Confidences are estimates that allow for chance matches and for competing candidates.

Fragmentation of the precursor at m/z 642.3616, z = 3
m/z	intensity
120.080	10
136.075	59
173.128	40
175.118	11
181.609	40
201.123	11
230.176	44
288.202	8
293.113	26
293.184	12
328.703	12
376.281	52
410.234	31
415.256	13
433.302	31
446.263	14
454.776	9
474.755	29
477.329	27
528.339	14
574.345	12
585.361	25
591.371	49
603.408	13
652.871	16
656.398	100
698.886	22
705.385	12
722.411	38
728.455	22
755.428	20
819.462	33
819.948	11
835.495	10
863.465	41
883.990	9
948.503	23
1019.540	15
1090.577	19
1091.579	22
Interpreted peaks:
- imm. Y, 136.075
- y1, 376.281
- b2, 415.256
- y2, 477.329
- b3, 528.339
- y3-NH3, 574.345
- b4, 585.361
- y3, 591.371
- b5, 656.398
- y4-NH3, 705.385
- y4, 722.411
- b6, 819.462
- y13++, 819.948
- y5, 835.495
- b7, 948.503
- b8, 1019.540
- b9, 1090.577
- b9 isotope, 1091.579
ID: [TMT6plex]-GQIGAYEAALMNTK[TMT6plex] (confidence 99%)
Modifications: a TMT 6/10/11-plex tag on the N-terminus and a TMT 6/10/11-plex tag on K14 | Calculated mass: 1924.0494 Da | Bond coverage: 13 of 13 | Protein: Hydrogenase-1 large chain (hyaB, P0ACD8) | Measured neutral mass: 1924.063 Da | Order not fixed by the main ion series: none

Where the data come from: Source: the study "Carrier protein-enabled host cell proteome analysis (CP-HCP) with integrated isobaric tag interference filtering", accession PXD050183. Source organism: Escherichia coli. Experimental condition: strain: DH5-alpha; material: cell lysate digest; medium: LB broth. The peptides come from proteins digested with trypsin. Fragmentation by HCD; spectra measured on Orbitrap Fusion.